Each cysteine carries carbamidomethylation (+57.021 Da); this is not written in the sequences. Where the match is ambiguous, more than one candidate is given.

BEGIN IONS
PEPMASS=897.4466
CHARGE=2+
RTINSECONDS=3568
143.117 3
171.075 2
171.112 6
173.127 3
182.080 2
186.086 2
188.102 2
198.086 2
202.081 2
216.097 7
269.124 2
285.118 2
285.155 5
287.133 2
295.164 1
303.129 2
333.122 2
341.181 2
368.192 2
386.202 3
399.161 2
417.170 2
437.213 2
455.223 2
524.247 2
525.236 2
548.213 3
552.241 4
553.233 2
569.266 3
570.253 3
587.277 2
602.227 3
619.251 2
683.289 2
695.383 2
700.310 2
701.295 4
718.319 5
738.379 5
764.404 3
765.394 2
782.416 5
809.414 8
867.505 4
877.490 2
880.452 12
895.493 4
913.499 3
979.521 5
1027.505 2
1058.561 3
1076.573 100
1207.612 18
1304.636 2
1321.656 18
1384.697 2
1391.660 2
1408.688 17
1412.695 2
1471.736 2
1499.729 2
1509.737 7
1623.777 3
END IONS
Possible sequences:
1) VANTSNMPVAAREASIY (confidence 99%)
Precursor error: +0.5 ppm
Bond coverage: 13 of 16
Precursor neutral mass: 1792.879 Da
Marked peaks:
143.117: a2
171.112: b2
182.080: y1
186.086: internal-AN
188.102: internal-NT-CO
198.086: internal-NT-H2O
202.081: internal-SN
216.097: internal-NT
269.124: internal-ANT-H2O
285.118: internal-NTS-H2O
285.155: b3
287.133: internal-ANT
295.164: y2
303.129: internal-NTS
333.122: internal-SNM
368.192: b4-H2O
386.202: b4
417.170: internal-NTSN
455.223: b5-H2O
569.266: b6-H2O
570.253: b6-NH3
587.277: b6
700.310: b7-H2O
701.295: b7-NH3
718.319: b7
738.379: y6
809.414: y7
880.452: y8
979.521: y9
1058.561: y10-H2O
1076.573: y10
1207.612: y11
1304.636: y12-NH3
1321.656: y12
1384.697: a14
1391.660: y13-NH3
1408.688: y13
1412.695: b14
1471.736: a15
1499.729: b15
1509.737: y14
1623.777: y15

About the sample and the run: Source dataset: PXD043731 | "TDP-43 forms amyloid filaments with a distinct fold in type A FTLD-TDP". The origin of the sample is Homo sapiens. enzyme=chymotrypsin. Tandem mass spectra were obtained on Orbitrap Eclipse by means of HCD fragmentation.